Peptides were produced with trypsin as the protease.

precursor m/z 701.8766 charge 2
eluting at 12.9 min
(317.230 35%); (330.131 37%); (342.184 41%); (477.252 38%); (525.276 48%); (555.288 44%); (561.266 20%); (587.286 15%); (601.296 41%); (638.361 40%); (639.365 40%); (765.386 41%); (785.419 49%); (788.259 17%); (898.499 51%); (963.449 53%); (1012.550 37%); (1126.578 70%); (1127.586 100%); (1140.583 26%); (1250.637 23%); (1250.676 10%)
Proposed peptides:
* YINNLFINTYK 0.99
Modifications: none
Monoisotopic mass: 1401.7293 Da
Precursor mass error: +6.7 ppm
Cleavages seen: 6 of 10
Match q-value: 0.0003
Protein match: HSP70 (HSP110c, Q56DP0)
Residues: 243-253
Species: Plasmodium berghei
Neutral mass: 1401.739 Da
Residues whose order the peaks leave open: Y1-I2, N8-K11
Peak assignments: 525.276 y4, 638.361 y5, 785.419 y6, 898.499 y7, 1012.550 y8, 1126.578 y9, 765.386 b6, 555.288 y9-17^2, 601.296 b5-17